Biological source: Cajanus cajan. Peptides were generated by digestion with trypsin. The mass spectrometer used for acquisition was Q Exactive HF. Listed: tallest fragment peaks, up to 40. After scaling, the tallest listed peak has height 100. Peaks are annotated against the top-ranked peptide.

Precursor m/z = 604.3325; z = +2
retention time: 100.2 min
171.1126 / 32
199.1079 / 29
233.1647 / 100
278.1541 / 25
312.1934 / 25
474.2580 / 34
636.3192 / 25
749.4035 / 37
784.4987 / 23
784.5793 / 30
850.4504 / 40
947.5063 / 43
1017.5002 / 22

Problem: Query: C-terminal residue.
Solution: K = lysine.

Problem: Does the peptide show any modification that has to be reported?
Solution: No, there is none to report.

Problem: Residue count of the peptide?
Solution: Residues: 10.

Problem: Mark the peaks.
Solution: {"278.1541": "y2", "636.3192": "y5", "749.4035": "y6", "850.4504": "y7", "947.5063": "y8", "474.2580": "y8^2", "233.1647": "a2", "171.1126": "internal PT-28", "199.1079": "internal PT", "312.1934": "internal LPT"}

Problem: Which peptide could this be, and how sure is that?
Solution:
1) FLPTIMNIMK 99%

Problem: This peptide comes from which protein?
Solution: Protein ROOT HAIR DEFECTIVE 3 homolog (KK1_000522, A0A151SHT7), residues 719 to 728.

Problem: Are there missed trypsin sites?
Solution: There are none.

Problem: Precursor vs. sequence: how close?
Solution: Expected m/z 604.3325; deviation 0.0 ppm.

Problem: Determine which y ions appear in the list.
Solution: y2, y5, y6, y7 and y8.